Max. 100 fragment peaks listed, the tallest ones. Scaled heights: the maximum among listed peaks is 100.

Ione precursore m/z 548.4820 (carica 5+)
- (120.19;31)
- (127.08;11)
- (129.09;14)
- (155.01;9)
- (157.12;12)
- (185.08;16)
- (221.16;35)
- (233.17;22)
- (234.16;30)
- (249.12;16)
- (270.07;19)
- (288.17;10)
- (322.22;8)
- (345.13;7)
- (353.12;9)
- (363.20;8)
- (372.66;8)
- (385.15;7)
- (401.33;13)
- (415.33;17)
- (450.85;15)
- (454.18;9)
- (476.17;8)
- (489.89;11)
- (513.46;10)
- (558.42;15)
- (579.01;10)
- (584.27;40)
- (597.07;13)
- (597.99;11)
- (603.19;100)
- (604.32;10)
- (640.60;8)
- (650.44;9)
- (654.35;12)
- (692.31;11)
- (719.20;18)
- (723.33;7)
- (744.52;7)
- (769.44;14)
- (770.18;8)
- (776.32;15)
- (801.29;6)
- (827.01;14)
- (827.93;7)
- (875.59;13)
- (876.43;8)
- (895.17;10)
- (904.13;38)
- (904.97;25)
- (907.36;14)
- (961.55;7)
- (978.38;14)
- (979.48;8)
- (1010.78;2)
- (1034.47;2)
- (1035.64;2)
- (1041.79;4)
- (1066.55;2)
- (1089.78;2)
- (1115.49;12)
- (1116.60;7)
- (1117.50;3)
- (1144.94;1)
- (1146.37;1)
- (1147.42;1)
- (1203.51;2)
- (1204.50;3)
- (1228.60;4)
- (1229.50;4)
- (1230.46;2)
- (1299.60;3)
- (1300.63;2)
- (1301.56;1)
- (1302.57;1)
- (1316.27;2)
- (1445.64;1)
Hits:
1. LAAESVTFIGPDTHAIHAMGDKIESK (0.99)
Matched intensity: 60%; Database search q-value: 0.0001; Protein's organism: Xenopus laevis; Measured neutral mass: 2737.374 Da
Fragment matches: 234.16 = y2, 363.20 = y3, 476.17 = y4, 604.32 = y5, 776.32 = y7, 907.36 = y8, 978.38 = y9, 489.89 = y9^2, 1115.49 = y10, 558.42 = y10^2, 1228.60 = y11, 1299.60 = y12, 650.44 = y12^2, 769.44 = y14^2, 513.46 = y14^3, 827.01 = y15^2, 875.59 = y16^2, 584.27 = y16^3, 904.13 = y17^2, 603.19 = y17^3, 640.60 = y18^3, 1034.47 = y19^2, 723.33 = y20^3, 185.08 = b2, 385.15 = b4, 1302.57 = b13, 345.13 = y3-18, 654.35 = b7-18, 801.29 = b8-18, 157.12 = a2, 454.18 = b5-18 or y8^2, 719.20 = y6 or y13^2, 120.19 = imm(F), 979.48 = y9+i, 1116.60 = y10+i, 1300.63 = y12+i

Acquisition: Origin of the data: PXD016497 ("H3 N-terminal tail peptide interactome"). Sample organism: Xenopus laevis. Recorded for this sample: material: egg extract; extract: biotinylated H3.3 N-terminal tail peptide pull-down, streptavidin beads. The enzyme used for digestion was trypsin. For these measurements the instrument was Orbitrap Fusion and fragmentation was done by HCD. MS2 resolution: low (0.5 m/z tolerance).